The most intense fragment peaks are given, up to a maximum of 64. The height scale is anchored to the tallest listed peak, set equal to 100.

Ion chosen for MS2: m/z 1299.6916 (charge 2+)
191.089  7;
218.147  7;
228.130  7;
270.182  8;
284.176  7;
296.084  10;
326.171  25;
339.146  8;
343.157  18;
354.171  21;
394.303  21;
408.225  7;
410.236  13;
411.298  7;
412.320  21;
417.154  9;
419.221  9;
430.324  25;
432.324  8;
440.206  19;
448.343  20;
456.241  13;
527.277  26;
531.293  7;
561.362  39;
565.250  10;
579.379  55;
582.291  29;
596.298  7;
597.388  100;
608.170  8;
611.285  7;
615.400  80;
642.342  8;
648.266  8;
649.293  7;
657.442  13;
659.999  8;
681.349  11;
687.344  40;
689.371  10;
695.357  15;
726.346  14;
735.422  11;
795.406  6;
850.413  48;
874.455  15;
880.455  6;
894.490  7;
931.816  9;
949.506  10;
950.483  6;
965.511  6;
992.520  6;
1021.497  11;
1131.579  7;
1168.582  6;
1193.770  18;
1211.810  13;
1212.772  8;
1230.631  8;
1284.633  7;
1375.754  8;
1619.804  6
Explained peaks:
- y5, 687.34
- y6 +Y, 850.41
- y7 +V, 949.51
- y11, 1375.75
- b3 +[Carbamyl]-VNP, 354.17
- b5 +VE, 582.29
- b6 +I, 695.36
- b5-NH3, 565.25
- b10-H2O, 1021.50
Likeliest peptide: [Carbamyl]-VNPVEIGAESLASLLIVYPWTQR 40%

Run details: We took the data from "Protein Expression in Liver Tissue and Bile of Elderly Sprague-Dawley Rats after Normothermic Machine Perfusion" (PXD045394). Sampled organism(s): Rattus norvegicus. Sample details: strain: Sprague-Dawley; material: liver tissue. The proteins were cleaved with trypsin. Instrument = impact II.